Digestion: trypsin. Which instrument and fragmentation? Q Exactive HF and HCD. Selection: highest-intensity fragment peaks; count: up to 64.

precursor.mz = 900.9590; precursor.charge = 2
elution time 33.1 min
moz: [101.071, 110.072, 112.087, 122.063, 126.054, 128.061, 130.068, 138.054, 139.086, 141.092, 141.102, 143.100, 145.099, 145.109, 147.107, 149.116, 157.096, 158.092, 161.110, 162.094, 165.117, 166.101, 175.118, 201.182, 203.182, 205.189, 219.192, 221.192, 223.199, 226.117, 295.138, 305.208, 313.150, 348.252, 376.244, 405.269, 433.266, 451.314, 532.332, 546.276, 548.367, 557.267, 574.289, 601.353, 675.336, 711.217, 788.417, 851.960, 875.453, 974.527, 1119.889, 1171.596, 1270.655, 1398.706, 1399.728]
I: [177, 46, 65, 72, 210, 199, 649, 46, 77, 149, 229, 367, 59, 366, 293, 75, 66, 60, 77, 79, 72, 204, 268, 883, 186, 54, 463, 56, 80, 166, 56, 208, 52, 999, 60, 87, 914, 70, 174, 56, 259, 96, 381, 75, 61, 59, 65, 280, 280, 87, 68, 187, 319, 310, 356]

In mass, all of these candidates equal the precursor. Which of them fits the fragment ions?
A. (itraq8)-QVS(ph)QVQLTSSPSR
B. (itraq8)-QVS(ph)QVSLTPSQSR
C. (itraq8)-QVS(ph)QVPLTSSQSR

(itraq8)-QVS(ph)QVSLTPSQSR, listed as B. Matched fragment ions of the b and y series: 5 for A, 8 for B and 5 for C.

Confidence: 98%
Assignments: 101.071 imm Q; 112.087 imm R-17; 158.092 y1-17; 175.118 y1; 295.138 internal PSQ-18; 305.208 tag ion; 313.150 internal PSQ; 405.269 a1; 433.266 b1; 532.332 b2; 557.267 y5-17; 574.289 y5; 601.353 b3-98; 675.336 y6; 788.417 y7; 851.960 prec-98(2+); 875.453 y8; 974.527 y9; 1171.596 y11-98; 1270.655 y12-98